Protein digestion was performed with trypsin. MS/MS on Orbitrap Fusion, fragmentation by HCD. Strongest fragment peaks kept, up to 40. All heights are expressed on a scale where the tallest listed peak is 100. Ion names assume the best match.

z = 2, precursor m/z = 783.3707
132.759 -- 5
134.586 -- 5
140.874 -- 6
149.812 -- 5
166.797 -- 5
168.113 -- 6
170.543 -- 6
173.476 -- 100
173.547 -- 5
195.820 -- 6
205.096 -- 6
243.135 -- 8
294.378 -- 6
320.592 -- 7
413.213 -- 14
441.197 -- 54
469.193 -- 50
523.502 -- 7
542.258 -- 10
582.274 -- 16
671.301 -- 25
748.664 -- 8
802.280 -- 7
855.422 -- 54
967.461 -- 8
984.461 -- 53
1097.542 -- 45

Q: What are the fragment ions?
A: 413.213: y3, 542.258: y4, 671.301: y5, 855.422: y7, 984.461: y8, 1097.542: y9, 469.193: b4, 582.274: b5, 441.197: a4, 243.135: internal LE

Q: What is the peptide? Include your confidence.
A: (-17.03)-QEDILEALEEHEK
Probability: 99%
Runners-up: none